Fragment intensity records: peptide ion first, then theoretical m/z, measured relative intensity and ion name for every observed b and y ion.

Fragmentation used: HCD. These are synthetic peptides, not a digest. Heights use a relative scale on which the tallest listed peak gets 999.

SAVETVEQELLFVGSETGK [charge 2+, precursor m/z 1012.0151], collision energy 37
147.113 128 y(1)
159.076 338 b(2)
204.134 235 y(2)
258.145 422 b(3)
305.182 525 y(3)
387.187 112 b(4)
434.225 158 y(4)
488.235 131 b(5)
521.257 267 y(5)
578.278 999 y(6)
677.346 529 y(7)
716.346 77 b(7)
824.415 545 y(8)
937.499 264 y(9)
973.447 74 b(9)
1050.583 138 y(10)
1179.626 114 y(11)
1307.684 77 y(12)
1436.727 115 y(13)
1535.795 37 y(14)
1636.843 41 y(15)

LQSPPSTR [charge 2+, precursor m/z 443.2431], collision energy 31
175.119 135 y(1)
242.150 333 b(2)
279.156 192 y(5)^2+
329.182 152 b(3)
460.251 199 y(4)
557.304 416 y(5)
644.336 999 y(6)
772.395 33 y(7)

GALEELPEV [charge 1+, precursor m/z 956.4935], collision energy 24
242.150 22 b(3)
344.182 489 y(3)
371.193 60 b(4)
457.266 143 y(4)
500.235 239 b(5)
586.308 26 y(5)
613.319 999 b(6)
710.372 46 b(7)
715.351 12 y(6)
828.435 10 y(7)
839.415 60 b(8)

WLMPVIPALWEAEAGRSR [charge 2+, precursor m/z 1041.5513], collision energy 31
175.119 82 y(1)
300.171 553 b(2)
431.211 223 b(3)
546.311 94 y(5)
671.847 286 y(12)^2+
740.416 70 b(6)
746.390 78 y(7)
826.449 999 y(15)^2+
891.970 343 y(16)^2+
1342.686 415 y(12)

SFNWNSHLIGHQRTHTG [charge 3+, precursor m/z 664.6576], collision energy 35
177.087 186 y(2)
235.108 495 b(2)
349.151 156 b(3)
571.295 170 y(5)
628.834 157 y(11)^2+
672.350 336 y(12)^2+
699.353 173 y(6)
729.371 214 y(13)^2+
836.412 257 y(7)
879.433 261 y(15)^2+
893.434 999 y(8)
1006.518 501 y(9)

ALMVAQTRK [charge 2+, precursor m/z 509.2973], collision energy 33
147.113 202 y(1)
185.128 406 b(2)
302.182 65 y(5)^2+
316.169 199 b(3)
351.716 83 y(6)^2+
404.262 71 y(3)
415.237 41 b(4)
417.237 344 y(7)^2+
473.779 59 y(8)^2+
532.320 210 y(4)
603.357 999 y(5)
702.426 680 y(6)
715.381 34 b(7)
833.466 758 y(7)

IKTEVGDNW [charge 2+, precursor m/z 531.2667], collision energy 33
205.097 999 y(1)
242.186 659 b(2)
319.140 430 y(2)
343.234 211 b(3)
372.200 30 b(7)^2+
429.222 15 b(8)^2+
472.277 270 b(4)
571.345 387 b(5)
590.257 126 y(5)
628.366 94 b(6)
719.299 13 y(6)
743.393 280 b(7)
820.347 28 y(7)
857.436 391 b(8)
948.442 199 y(8)

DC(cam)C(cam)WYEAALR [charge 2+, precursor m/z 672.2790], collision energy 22
175.119 134 y(1)
276.065 556 b(2)
288.203 185 y(2)
359.240 226 y(3)
430.277 285 y(4)
436.096 526 b(3)
534.750 405 y(8)^2+
559.320 491 y(5)
614.766 167 y(9)^2+
622.175 189 b(4)
722.383 999 y(6)
785.238 142 b(5)
908.462 898 y(7)
914.281 103 b(6)
985.318 79 b(7)
1056.355 95 b(8)
1068.493 996 y(8)
1169.439 48 b(9)

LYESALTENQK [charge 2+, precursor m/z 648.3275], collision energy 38
147.113 128 y(1)
275.171 342 y(2)
277.155 999 b(2)
366.698 9 y(6)^2+
389.214 960 y(3)
406.197 98 b(3)
493.229 26 b(4)
510.254 14 y(9)^2+
518.257 465 y(4)
564.266 26 b(5)
619.305 903 y(5)
732.389 439 y(6)
803.426 235 y(7)
890.458 475 y(8)
1019.500 360 y(9)
1182.564 71 y(10)